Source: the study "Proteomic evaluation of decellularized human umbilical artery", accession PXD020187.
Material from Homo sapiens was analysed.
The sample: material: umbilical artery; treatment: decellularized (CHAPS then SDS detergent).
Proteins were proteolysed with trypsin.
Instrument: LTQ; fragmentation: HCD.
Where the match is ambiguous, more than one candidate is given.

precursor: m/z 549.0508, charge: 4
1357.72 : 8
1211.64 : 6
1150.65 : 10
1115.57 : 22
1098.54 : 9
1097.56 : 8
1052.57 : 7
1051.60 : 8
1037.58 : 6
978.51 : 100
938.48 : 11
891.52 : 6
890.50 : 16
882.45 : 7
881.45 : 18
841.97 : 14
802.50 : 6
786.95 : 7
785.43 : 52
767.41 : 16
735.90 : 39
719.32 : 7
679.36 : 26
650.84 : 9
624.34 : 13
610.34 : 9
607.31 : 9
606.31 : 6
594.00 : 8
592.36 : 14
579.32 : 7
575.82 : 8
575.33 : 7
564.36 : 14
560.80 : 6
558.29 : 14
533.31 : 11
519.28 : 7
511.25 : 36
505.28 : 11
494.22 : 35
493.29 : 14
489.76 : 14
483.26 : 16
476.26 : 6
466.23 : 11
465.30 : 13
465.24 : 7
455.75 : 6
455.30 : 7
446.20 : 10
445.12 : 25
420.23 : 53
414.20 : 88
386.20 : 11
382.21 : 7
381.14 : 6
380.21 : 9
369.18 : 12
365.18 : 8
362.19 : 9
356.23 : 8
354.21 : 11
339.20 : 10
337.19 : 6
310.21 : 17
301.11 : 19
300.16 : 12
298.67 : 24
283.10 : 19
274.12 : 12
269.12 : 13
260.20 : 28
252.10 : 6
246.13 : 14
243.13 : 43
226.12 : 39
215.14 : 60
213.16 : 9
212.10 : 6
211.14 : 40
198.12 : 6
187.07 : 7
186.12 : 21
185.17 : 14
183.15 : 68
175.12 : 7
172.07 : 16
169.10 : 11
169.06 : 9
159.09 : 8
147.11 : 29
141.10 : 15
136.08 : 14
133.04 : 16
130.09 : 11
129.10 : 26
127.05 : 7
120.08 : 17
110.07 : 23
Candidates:
#1 LEGNPIVLGK[+57.0215]HPNSFIC[+57.0215]LK (90%)
Modified residues: carbamidomethylation on K10 and carbamidomethylation on C17; Molecular formula: C99H161N27O27S; Calculated mass: 2192.1776 Da; Backbone bonds with an ion: 17 of 18; From protein: Mimecan (OGN, P20774); Taxon: Homo sapiens
Identified fragments:
110.07: Imm-H
120.08: Imm-F
129.10: y1-H2O
130.09: y1-NH3
133.04: Imm-C(cam)
147.11: y1
169.06: EG-H2O internal
172.07: GN internal
183.15: PI-CO internal
185.17: IV-CO internal
187.07: EG internal
211.14: PI internal
212.10: NP internal
213.16: IV internal
215.14: a2
243.13: b2
246.13: IC[+57.0215]-CO internal
260.20: y2
269.12: GNP internal
274.12: IC[+57.0215] internal
283.10: EGN-H2O internal
300.16: b3
301.11: EGN internal
310.21: PIV internal
356.23: LGK[+57.0215] internal
380.21: GK[+57.0215]H internal
382.21: GNPI internal
386.20: a4
414.20: b4
420.23: y3
446.20: PNSF internal
455.30: VLGK[+57.0215] internal
476.26: b13(3+)
483.26: a5
489.76: y8(2+)
493.29: LGK[+57.0215]H internal
494.22: b5-NH3
505.28: b14(3+)
511.25: b5
533.31: y4
558.29: y9(2+)
594.00: y15(3+)
607.31: b6-NH3
624.34: b6
650.84: y10(2+)
679.36: y11(2+)
719.32: PNSFIC[+57.0215] internal
735.90: y12(2+)
767.41: y6
785.43: y13(2+)
841.97: y14(2+)
881.45: y7
882.45: y7+i
890.50: y15(2+)
978.51: y8
1097.56: y9-H2O
1098.54: y9-NH3
1115.57: y9